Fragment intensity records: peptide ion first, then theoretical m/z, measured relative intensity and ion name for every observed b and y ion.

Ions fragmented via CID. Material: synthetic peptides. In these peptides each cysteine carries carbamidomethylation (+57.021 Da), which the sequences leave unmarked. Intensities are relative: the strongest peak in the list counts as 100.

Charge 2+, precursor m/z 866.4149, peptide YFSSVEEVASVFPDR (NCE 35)
290.1459 1 y2
311.1390 2 b2
387.1987 28 y3
396.2060 1 y7 2+
398.1711 2 b3
485.2031 1 b4
510.2614 1 y9 2+
534.2671 100 y4
584.2715 3 b5
624.3170 1 y11 2+
633.3355 13 y5
711.3490 1 y13 2+
713.3141 2 b6
720.3675 47 y6
791.4046 36 y7
842.3567 4 b7
890.4730 11 y8
941.4251 8 b8
1012.4622 17 b9
1019.5156 11 y9
1099.4943 4 b10
1148.5582 28 y10
1198.5626 12 b11
1247.6266 4 y11
1334.6587 3 y12
1345.6311 11 b12
1421.6907 7 y13
1442.6838 1 b13
1557.7108 1 b14
1568.7592 1 y14

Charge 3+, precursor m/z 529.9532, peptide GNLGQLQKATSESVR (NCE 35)
172.0717 12 b2
175.1190 3 y1
181.1133 1 y3 2+
274.1874 4 y2
285.1557 13 b3
289.1506 2 y5 2+
339.6745 5 y6 2+
342.1772 3 b4
361.2194 14 y3
375.1931 1 y7 2+
420.2403 5 b8 2+
439.2405 17 y8 2+
455.7589 22 b9 2+
470.2358 11 b5
490.2620 23 y4
503.2698 17 y9 2+
506.2827 47 b10 2+
549.7988 8 b11 2+
559.8118 16 y10 2+
577.2940 48 y5
583.3198 5 b6
623.8411 14 y11 2+
652.3519 100 y12 2+
657.8361 4 b13 2+
678.3417 33 y6
707.3702 3 b14 2+
708.8939 44 y13 2+
711.3784 7 b7
749.3788 8 y7
839.4734 1 b8
877.4738 1 y8
910.5105 4 b9
1005.5323 1 y9
1011.5582 1 b10
1098.5902 1 b11
1246.6750 1 y11

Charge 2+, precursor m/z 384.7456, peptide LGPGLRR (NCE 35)
171.1128 6 b2
175.1190 29 y1
251.1664 2 y4 2+
268.1656 2 b3
299.6928 100 y5 2+
325.1870 2 b4
328.2036 70 y6 2+
331.2201 4 y2
438.2711 2 b5
444.3041 3 y3
501.3256 5 y4
594.3722 29 b6
598.3784 5 y5
655.3998 5 y6

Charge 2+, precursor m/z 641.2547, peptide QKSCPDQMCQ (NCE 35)
257.1608 1 b2
301.1418 1 b5 2+
307.1071 31 y2
344.1928 3 b3
358.6552 1 b6 2+
438.1476 30 y3
488.2048 18 b8 2+
504.2235 18 b4
566.2061 17 y4
568.2201 18 b9 2+
577.2254 6 y9 2+
601.2762 3 b5
681.2331 5 y5
716.3032 11 b6
778.2858 100 y6
844.3618 11 b7
938.3165 9 y7
975.4023 15 b8
1025.3485 28 y8
1135.4329 15 b9
1153.4435 1 y9

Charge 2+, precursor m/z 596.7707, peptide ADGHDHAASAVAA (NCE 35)
187.0713 1 b2
244.0928 1 b3
260.1605 1 y3
317.1224 1 b6 2+
331.1976 1 y4
381.1517 2 b4
388.1595 2 b8 2+
418.2296 2 y5
431.6755 1 b9 2+
467.1941 12 b10 2+
475.2279 2 y10 2+
489.2667 1 y6
496.1786 5 b5
503.7387 6 y11 2+
516.7283 62 b11 2+
552.2469 100 b12 2+
560.3038 8 y7
633.2375 1 b6
697.3628 1 y8
704.2747 2 b7
775.3118 2 b8
812.3897 1 y9
862.3438 1 b9
933.3809 4 b10
949.4486 1 y10
1006.4701 2 y11
1032.4493 3 b11
1103.4865 1 b12

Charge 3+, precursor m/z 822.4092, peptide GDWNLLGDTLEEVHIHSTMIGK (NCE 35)
275.1569 1 y5 2+
317.2183 1 y3
359.1350 1 b3
387.2024 1 y7 2+
448.2588 1 y4
473.1779 3 b4
512.2739 2 y9 2+
549.3065 1 y5
561.8080 2 y10 2+
586.2620 12 b5
626.3293 3 y11 2+
636.3385 3 y6
690.8506 7 y12 2+
699.3461 16 b6
747.3927 10 y13 2+
756.3675 13 b7
773.3975 3 y7
790.3730 6 b14 2+
797.9165 5 y14 2+
855.4300 11 y15 2+
871.3945 2 b8
883.9407 100 y16 2+
886.4815 3 y8
915.4445 1 b16 2+
940.4827 92 y17 2+
972.4421 1 b9
997.0248 12 y18 2+
1009.4843 2 b18 2+
1023.5404 2 y9
1054.0463 15 y19 2+
1085.5262 2 b10
1122.6088 1 y10
1131.5466 1 b20 2+
1204.5994 1 y21 2+
1214.5688 1 b11
1251.6514 1 y11
1343.6113 1 b12
1380.6940 1 y12
1442.6798 1 b13
1579.7388 1 b14
1594.8258 1 y14
1692.8228 1 b15
1709.8527 1 y15

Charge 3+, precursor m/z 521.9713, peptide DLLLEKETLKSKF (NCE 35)
166.0863 11 y1
191.1103 1 y3 2+
229.1183 29 b2
255.1577 1 y4 2+
294.1812 3 y2
311.6998 2 y5 2+
342.2024 14 b3
362.2236 14 y6 2+
381.2133 6 y3
421.2369 3 b7 2+
426.7449 3 y7 2+
455.2864 5 b4
471.7608 4 b8 2+
490.7924 29 y8 2+
509.3082 12 y4
528.3028 1 b9 2+
555.3137 22 y9 2+
584.3290 5 b5
592.3503 3 b10 2+
611.8557 84 y10 2+
622.3923 5 y5
668.3978 100 y11 2+
699.9138 26 b12 2+
712.4240 2 b6
723.4399 4 y6
841.4666 5 b7
852.4825 4 y7
942.5142 2 b8
980.5775 1 y8
1055.5983 1 b9
1109.6201 1 y9
1183.6932 1 b10
1270.7253 1 b11

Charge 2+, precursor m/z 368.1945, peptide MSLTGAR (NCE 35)
175.1190 2 y1
202.6162 1 y4 2+
219.0798 45 b2
246.1561 2 y2
259.1583 6 y5 2+
303.1775 31 y3
332.1638 10 b3
404.2252 60 y4
433.2115 13 b4
490.2330 1 b5
517.3093 100 y5
561.2701 1 b6
604.3413 77 y6

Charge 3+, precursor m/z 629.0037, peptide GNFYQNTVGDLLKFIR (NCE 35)
218.1394 1 y3 2+
282.1868 1 y4 2+
288.2030 1 y2
319.1401 9 b3
338.7289 1 y5 2+
395.2709 2 y6 2+
435.2714 2 y3
452.7844 3 y7 2+
481.2951 8 y8 2+
482.2034 6 b4
530.8293 6 y9 2+
563.3664 1 y4
581.3531 7 y10 2+
610.2620 6 b5
638.3746 17 y11 2+
676.4504 2 y5
702.4039 80 y12 2+
724.3049 1 b6
783.9355 100 y13 2+
789.5345 1 y6
799.4041 1 b14 2+
825.3526 1 b7
855.9461 1 b15 2+
857.4698 59 y14 2+
904.5615 1 y7
924.4210 1 b8
961.5829 1 y8
981.4424 1 b9
1060.6514 1 y9
1096.4694 1 b10
1161.6990 1 y10
1209.5535 1 b11
1322.6376 1 b12